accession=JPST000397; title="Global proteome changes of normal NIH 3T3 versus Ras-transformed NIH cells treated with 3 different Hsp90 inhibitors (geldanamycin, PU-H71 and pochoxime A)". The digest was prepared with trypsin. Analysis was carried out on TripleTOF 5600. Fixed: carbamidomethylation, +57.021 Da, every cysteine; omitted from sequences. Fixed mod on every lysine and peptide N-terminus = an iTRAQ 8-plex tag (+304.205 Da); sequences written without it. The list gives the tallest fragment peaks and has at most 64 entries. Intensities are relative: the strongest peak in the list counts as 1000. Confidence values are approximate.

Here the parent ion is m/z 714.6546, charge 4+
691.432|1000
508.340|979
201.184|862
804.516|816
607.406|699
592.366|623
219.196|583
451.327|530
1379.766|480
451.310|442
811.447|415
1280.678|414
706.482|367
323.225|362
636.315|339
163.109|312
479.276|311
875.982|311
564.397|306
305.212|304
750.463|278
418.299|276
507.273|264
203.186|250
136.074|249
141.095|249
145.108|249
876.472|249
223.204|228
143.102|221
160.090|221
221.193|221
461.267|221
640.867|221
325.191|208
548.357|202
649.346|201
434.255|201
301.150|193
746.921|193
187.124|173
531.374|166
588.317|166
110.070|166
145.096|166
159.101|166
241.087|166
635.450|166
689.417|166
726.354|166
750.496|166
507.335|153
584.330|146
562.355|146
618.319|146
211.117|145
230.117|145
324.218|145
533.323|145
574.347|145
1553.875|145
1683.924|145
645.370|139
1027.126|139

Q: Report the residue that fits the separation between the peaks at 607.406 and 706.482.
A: The gap equals 99.076 and corresponds to valine (V), which has a residue mass of 99.068.

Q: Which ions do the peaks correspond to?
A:
451.310  y1 +K
508.340  y2 +G
607.406  y3 +V
706.482  y4 +V
507.273  b2 +SD
636.315  b3 +E
1280.678  b6 +PKD
1379.766  b7 +V
746.921  b8²⁺ +I
811.447  b9²⁺ +E
875.982  b10²⁺ +E
479.276  a2
301.150  internal TQA
305.212  intact tag

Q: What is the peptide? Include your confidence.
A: SDEPKDVIEEVTQAVVGK - very strong

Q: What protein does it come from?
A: Golgb1 protein (Golgb1, B2RWW2), residues 1767 to 1784.